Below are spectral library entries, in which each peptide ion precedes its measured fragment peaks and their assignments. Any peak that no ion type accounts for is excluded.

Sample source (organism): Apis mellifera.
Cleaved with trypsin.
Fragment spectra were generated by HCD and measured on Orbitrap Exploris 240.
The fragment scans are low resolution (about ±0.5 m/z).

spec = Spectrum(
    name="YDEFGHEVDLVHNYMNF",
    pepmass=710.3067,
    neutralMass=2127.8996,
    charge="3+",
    peaks={166.3: (100.0, "y1"), 251.3: (56.7, "a2"), 263.3: (38.8, "y2-NH3"), 279.3: (72.5, "b2"), 280.3: (43.5, "y2"), 408.3: (35.4, "b3"), 721.5: (72.0, "b12^2"), 749.5: (24.3, "b6"), 778.5: (54.3, "b13^2"), 859.9: (18.0, "b14^2"), 878.5: (31.4, "b7"), 879.5: (20.7, "b7 iso1"), 977.5: (18.6, "b8"), 1092.6: (42.1, "b9"), 1093.5: (26.5, "b9 iso1"), 1205.7: (47.7, "b10"), 1206.6: (35.2, "b10 iso1"), 1304.7: (72.8, "b11"), 1305.7: (62.1, "b11 iso1")}
)
Confidence: firm, 99%

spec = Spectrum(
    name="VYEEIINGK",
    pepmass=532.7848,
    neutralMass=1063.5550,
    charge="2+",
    peaks={129.2: (17.6, "y1-H2O"), 136.2: (100.0, "Imm-Y"), 147.2: (23.1, "y1"), 187.2: (13.2, "y2-NH3"), 204.2: (13.2, "y2"), 235.2: (62.2, "a2"), 263.2: (28.1, "b2"), 301.2: (9.9, "y3-NH3"), 318.2: (23.4, "y3"), 374.3: (10.3, "b3-H2O"), 414.3: (8.7, "y4-NH3"), 431.3: (17.1, "y4"), 521.3: (8.2, "b4"), 544.4: (10.3, "y5"), 673.4: (8.7, "y6"), 802.5: (19.0, "y7"), 803.5: (8.1, "y7 iso1")}
)
Confidence: firm, 99%

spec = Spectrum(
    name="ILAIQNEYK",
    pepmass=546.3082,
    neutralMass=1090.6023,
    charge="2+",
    peaks={129.1: (31.6, "y1-H2O"), 136.1: (14.2, "Imm-Y"), 147.2: (26.8, "y1"), 199.2: (100.0, "a2"), 227.2: (46.8, "b2"), 298.3: (12.3, "b3"), 310.3: (13.3, "y2"), 421.3: (6.4, "y3-H2O"), 433.3: (7.9, "y7^2"), 439.3: (6.1, "y3"), 553.3: (11.9, "y4"), 681.4: (12.5, "y5"), 794.4: (6.5, "y6"), 865.6: (19.8, "y7")}
)
Confidence: firm, 99%

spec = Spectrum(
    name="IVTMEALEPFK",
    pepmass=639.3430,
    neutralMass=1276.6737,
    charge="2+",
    peaks={120.2: (29.6, "Imm-F"), 129.2: (17.3, "y1-H2O"), 147.2: (24.8, "y1"), 185.2: (100.0, "a2"), 195.1: (18.5, "b2-H2O"), 213.1: (35.6, "b2"), 294.2: (12.9, "y2"), 296.3: (12.3, "b3-H2O"), 314.3: (20.1, "b3"), 391.3: (85.8, "y3"), 392.2: (19.6, "y3 iso1"), 502.3: (22.6, "y4-H2O"), 503.3: (8.1, "y4-H2O iso1"), 520.2: (10.5, "y4"), 704.4: (14.0, "y6"), 833.5: (21.6, "y7"), 834.5: (8.9, "y7 iso1"), 964.5: (11.9, "y8"), 1065.6: (23.7, "y9"), 1066.6: (13.1, "y9 iso1")}
)
Confidence: firm, 99%